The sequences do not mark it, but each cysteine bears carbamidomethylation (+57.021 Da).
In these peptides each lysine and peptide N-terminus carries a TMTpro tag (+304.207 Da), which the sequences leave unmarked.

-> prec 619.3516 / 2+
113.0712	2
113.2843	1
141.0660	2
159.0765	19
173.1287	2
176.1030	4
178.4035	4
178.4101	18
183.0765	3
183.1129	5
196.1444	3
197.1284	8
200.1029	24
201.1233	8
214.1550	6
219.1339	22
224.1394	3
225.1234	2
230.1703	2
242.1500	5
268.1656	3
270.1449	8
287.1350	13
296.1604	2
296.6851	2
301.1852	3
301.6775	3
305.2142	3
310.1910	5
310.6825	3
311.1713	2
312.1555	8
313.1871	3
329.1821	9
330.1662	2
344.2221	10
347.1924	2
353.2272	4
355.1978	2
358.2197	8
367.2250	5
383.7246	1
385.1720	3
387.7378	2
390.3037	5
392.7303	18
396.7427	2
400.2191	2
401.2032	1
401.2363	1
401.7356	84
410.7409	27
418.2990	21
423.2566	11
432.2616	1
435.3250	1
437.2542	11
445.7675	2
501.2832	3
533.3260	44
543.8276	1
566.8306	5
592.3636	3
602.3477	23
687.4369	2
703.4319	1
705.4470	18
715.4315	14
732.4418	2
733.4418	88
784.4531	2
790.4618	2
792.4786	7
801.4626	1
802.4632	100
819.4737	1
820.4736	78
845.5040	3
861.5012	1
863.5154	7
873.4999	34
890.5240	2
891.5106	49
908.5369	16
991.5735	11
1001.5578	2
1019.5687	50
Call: IDSLSAQLS (prob. 0.99)
Mods: only the fixed ones; Formula: C47[13C]7H93N11[15N]2O19; Share of listed intensity explained: 67%; Bond coverage: 6 of 8; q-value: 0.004; Protein's organism: Homo sapiens; Precursor neutral mass: 1236.689 Da; Peptide ends: one end was not made by the enzyme
Peak assignments: 141.0660 int. SA-H2O | 159.0765 int. SA | 200.1029 int. AQ | 201.1233 y2-H2O | 214.1550 int. QL-CO | 219.1339 y2 | 242.1500 int. QL | 287.1350 int. SAQ | 305.2142 whole tag | 313.1871 int. AQL | 329.1821 y3-H2O | 330.1662 y3-NH3 | 347.1924 y3 | 390.3037 a1 | 400.2191 y4-H2O | 401.2032 y4-NH3 | 418.2990 b1 | 533.3260 b2 | 592.3636 a3 | 602.3477 b3-H2O | 705.4470 a4 | 715.4315 b4-H2O | 733.4418 b4 | 792.4786 a5 | 802.4632 b5-H2O | 820.4736 b5 | 863.5154 a6 | 873.4999 b6-H2O | 891.5106 b6 | 991.5735 a7 | 1001.5578 b7-H2O | 1019.5687 b7

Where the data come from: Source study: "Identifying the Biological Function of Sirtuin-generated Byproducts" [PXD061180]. In terms of species, the sample is from Homo sapiens. Conditions of this sample: strain: HCT116; material: cell lysate; extract: soluble fraction after 48-58 °C heat gradient; multiplexed treatments: water control, O-acetyl-ADP-ribose, ADP-ribose, nicotinamide, NAD, AMP (1 mM each). Digestion protease: trypsin. The spectra come from Orbitrap Fusion Lumos, and fragmentation was by HCD.